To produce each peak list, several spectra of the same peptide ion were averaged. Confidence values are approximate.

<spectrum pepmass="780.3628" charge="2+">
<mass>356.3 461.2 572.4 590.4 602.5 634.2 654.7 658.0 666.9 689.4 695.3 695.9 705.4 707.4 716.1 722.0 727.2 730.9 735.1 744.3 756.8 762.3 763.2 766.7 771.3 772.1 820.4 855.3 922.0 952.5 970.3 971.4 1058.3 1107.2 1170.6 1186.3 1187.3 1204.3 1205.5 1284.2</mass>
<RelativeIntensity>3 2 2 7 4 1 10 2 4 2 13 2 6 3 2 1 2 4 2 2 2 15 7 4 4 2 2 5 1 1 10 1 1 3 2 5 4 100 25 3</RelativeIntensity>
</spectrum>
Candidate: VAGKPGETDDEANEK
Confidence in the match: firm
PTMs: none; Share of listed intensity explained: 71%; Bonds covered: 10 of 14; From protein: Transcription initiation factor TFIID subunit 11 (taf11, Q9US54); Order not fixed by the main ion series: P5-T8, N13-E14
Peak assignments:
mz,ion
356.3,b4
461.2,y4
590.4,y5
666.9,y12++
695.3,y13++
705.4,y6
707.4,b14++
730.9,y14++
771.3,precursor-H2O++
820.4,y7
855.3,b9
970.3,b10
971.4,b10 isotope
1170.6,b12
1204.3,y11
1205.5,y11 isotope

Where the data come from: Species: Schizosaccharomyces pombe. Fragmented using CID. MS2 resolution: low (0.5 m/z tolerance).